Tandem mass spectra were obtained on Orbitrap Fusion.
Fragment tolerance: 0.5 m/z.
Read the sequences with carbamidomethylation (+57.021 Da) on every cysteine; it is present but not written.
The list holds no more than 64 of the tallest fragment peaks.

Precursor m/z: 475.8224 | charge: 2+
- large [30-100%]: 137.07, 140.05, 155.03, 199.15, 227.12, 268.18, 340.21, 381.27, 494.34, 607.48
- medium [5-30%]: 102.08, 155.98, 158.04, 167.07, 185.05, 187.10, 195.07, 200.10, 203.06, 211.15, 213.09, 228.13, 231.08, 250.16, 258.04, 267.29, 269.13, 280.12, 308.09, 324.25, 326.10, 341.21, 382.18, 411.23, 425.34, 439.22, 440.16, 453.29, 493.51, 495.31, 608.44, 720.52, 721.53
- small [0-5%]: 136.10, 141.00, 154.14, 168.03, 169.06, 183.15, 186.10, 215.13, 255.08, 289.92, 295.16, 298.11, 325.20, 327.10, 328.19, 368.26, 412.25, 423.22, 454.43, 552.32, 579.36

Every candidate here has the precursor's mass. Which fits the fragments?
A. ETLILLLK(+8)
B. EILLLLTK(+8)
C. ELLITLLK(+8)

A, peptide ETLILLLK(+8). How many b and y ions does each candidate match? 8 for A, 3 for B and 5 for C.

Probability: 99%
Ion assignments:
a1: 102.08
y1-H2O: 137.07
y1: 155.03
a2: 203.06
b2-H2O: 213.09
b2: 231.08
y2-H2O: 250.16
y2: 268.18
b3-H2O: 326.10
y3: 381.27
y3 isotope: 382.18
y7 2+: 411.23
b4-H2O: 439.22
b4-H2O isotope: 440.16
y4: 494.34
y4 isotope: 495.31
b5-H2O: 552.32
y5: 607.48
y5 isotope: 608.44
y6: 720.52
y6 isotope: 721.53